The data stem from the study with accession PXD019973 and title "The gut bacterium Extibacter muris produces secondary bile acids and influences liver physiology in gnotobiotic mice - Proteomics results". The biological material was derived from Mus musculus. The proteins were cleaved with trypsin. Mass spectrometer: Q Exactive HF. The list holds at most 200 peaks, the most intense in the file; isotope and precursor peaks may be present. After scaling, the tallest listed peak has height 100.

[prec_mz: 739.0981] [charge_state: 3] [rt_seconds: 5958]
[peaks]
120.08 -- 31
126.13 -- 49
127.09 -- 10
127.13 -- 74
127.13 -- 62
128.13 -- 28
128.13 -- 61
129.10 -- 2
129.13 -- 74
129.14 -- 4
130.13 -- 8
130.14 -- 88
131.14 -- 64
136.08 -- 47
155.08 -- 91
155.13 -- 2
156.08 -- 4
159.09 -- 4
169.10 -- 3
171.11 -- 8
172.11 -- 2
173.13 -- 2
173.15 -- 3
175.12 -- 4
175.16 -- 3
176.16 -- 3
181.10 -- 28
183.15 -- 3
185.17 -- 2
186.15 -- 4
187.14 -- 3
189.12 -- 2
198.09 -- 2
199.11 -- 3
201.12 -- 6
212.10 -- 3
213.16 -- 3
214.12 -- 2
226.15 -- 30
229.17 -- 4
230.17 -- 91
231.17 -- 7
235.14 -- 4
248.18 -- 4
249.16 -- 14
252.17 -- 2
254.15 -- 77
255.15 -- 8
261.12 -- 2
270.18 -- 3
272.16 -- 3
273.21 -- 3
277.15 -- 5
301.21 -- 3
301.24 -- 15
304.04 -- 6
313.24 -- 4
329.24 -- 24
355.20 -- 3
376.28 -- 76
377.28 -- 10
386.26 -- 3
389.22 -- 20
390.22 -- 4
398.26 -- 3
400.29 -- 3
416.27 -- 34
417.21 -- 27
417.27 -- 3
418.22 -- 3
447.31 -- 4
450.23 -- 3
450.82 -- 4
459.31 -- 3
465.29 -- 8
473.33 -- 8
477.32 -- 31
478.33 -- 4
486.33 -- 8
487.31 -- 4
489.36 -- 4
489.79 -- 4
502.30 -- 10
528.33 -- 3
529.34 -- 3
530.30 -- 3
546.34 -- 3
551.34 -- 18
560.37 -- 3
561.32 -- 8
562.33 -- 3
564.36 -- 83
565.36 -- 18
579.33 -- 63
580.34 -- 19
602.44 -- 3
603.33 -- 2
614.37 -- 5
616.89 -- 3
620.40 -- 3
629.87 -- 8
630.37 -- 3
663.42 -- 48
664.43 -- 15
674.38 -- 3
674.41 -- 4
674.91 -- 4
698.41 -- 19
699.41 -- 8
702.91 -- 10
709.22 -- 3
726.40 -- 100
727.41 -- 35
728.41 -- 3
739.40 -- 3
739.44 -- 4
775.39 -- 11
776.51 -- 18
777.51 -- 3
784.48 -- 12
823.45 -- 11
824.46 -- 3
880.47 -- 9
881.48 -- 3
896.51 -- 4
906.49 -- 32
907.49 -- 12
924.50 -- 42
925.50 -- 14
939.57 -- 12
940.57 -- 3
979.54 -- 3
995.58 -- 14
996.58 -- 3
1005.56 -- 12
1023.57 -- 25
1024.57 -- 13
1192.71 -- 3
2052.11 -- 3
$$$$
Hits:
1) [TMT6plex]-VSYFPTVPGVYIVSTK[TMT6plex] 99%
Mods: a TMT 6/10/11-plex tag on the N-terminus and a TMT 6/10/11-plex tag on K16
Theoretical neutral mass: 2214.2706 Da
Backbone bonds with an ion: 13 of 15
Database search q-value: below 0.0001
Source protein: Filamin-B (Flnb, Q80X90)
Position in protein: 2059-2074
Neutral mass: 2214.272 Da
Residues whose order the peaks leave open: P8-V10
What each peak is: 120.08: Imm-F, 126.13: tag reporter, 127.09: int. PG-28, 127.13: tag reporter, 127.13: tag reporter, 128.13: tag reporter, 128.13: tag reporter, 129.13: tag reporter, 129.14: tag reporter, 130.13: tag reporter, 130.14: tag reporter, 131.14: tag reporter, 136.08: Imm-Y, 155.08: int. PG, 156.08: int. PG isotope, 171.11: int. PT-28, 173.13: int. TV-28, 181.10: int. PT-18, 185.17: int. IV-28, 199.11: int. PT, 201.12: int. TV, 213.16: int. IV, 230.17: intact tag, 231.17: intact tag isotope, 249.16: int. YI-28, 254.15: int. VPG, 255.15: int. VPG isotope, 277.15: int. YI, 301.24: a1, 329.24: b1, 355.20: int. TVPG, 376.28: y1, 377.28: y1 isotope, 398.26: b2-18, 416.27: b2, 417.21: int. PGVY, 417.27: b2 isotope, 418.22: int. PGVY isotope, 459.31: y2-18, 477.32: y2, 478.33: y2 isotope, 530.30: int. PGVYI, 546.34: y3-18, 551.34: a3, 561.32: b3-18, 562.33: b3-18 isotope, 564.36: y3, 565.36: y3 isotope, 579.33: b3, 580.34: b3 isotope, 663.42: y4, 664.43: y4 isotope, 698.41: a4, 699.41: a4 isotope, 726.40: b4, 727.41: b4 isotope, 728.41: b4 2nd isotope, 776.51: y5, 777.51: y5 isotope, 823.45: b5, 824.46: b5 isotope, 896.51: a6, 906.49: b6-18, 907.49: b6-18 isotope, 924.50: b6, 925.50: b6 isotope, 939.57: y6, 940.57: y6 isotope, 995.58: a7, 996.58: a7 isotope, 1005.56: b7-18, 1023.57: b7, 1024.57: b7 isotope, 1192.71: y9